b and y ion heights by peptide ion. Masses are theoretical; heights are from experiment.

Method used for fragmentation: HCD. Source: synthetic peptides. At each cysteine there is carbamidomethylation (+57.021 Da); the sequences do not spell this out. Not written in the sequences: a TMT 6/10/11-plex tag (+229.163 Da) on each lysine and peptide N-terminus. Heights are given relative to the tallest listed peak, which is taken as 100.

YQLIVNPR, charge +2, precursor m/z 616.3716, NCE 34
<pre>
175.119:28 y1
272.172:60 y2
386.215:14 y3
393.234:67 b1
485.283:21 y4
521.292:59 b2
598.367:38 y5
634.376:100 b3
711.451:36 y6
747.460:92 b4
839.510:56 y7
846.529:60 b5
960.572:68 b6
1057.624:6 b7
</pre>

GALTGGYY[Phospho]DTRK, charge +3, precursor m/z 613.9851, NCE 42
<pre>
266.692:4 y2++
287.192:12 b1
317.216:100 y3++
358.229:25 b2
374.729:2 y4++
376.276:26 y1
471.313:17 b3
496.244:1 y5++
572.361:9 b4
606.287:2 y7++
629.382:6 b5
633.424:6 y3
634.797:3 y8++
685.321:3 y9++
686.403:14 b6
732.840:2 b11++
741.863:6 y10++
777.382:1 y11++
849.467:5 b7
1207.523:5 b9
1268.587:1 y8
1369.635:1 y9
</pre>

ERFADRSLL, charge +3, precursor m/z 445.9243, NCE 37
<pre>
132.102:51 y1
245.186:9 y2
258.161:53 b2++
331.695:9 b3++
359.213:28 b1
367.213:17 b4++
424.727:100 b5++
488.319:30 y4
489.280:17 y8++
502.777:11 b6++
546.293:4 b7++
603.346:38 y5
674.383:36 y6
821.452:21 y7
848.446:4 b5
</pre>

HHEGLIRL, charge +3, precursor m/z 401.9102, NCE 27
<pre>
132.102:2 y1
184.118:3 b1++
252.648:48 b2++
288.203:12 y2
317.169:52 b3++
345.680:21 b4++
367.229:100 b1
401.287:23 y3
419.251:40 y7++
504.288:20 b2
514.371:8 y4
571.393:78 y5
700.435:47 y6
837.494:2 y7
</pre>

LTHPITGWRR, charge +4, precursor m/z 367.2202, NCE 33
<pre>
175.119:22 y1
287.664:3 y4++
291.184:5 b3++
295.840:25 y7+++
338.188:46 y5++
343.254:38 b1
394.730:61 y6++
443.256:100 y7++
444.302:64 b2
511.786:1 y8++
562.310:1 y9++
574.321:4 y4
581.361:12 b3
675.369:7 y5
788.453:2 y6
</pre>

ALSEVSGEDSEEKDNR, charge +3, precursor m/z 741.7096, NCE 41
<pre>
175.119:21 y1
289.162:100 y2
301.207:41 b1
381.227:4 y4++
404.189:4 y3
414.291:22 b2
445.748:5 y5++
501.323:18 b3
510.270:1 y6++
553.786:22 y7++
611.299:3 y8++
630.366:47 b4
704.331:2 y10++
729.434:13 b5
747.847:2 y11++
761.447:3 y4
797.381:3 y12++
816.466:6 b6
873.488:5 b7
890.489:2 y5
905.419:3 y14++
961.961:2 y15++
967.983:4 b14++
1002.531:4 b8
1019.532:1 y6
1025.005:3 b15++
1106.564:5 y7
1117.557:6 b9
1204.589:2 b10
1221.591:2 y8
1333.632:1 b11
1407.655:2 y10
1494.687:4 y11
</pre>

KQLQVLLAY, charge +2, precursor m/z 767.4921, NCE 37
<pre>
182.081:3 y1
253.118:3 y2
478.818:95 b4++
528.352:100 b5++
584.895:96 b6++
587.428:4 b1
641.437:26 b7++
676.955:7 b8++
715.487:3 b2
828.571:4 b3
956.629:11 b4
1055.698:7 b5
1168.782:5 b6
</pre>

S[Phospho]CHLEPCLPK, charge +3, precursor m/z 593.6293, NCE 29
<pre>
237.168:6 y2++
347.633:23 b3++
376.276:10 y1
397.169:3 b1
404.175:13 b4++
422.252:34 y5++
468.696:38 b5++
473.328:100 y2
517.222:6 b6++
586.413:14 y3
597.238:15 b7++
653.780:3 b8++
694.258:9 b3
746.443:5 y4
807.342:4 b4
843.496:27 y5
936.385:14 b5
972.539:2 y6
</pre>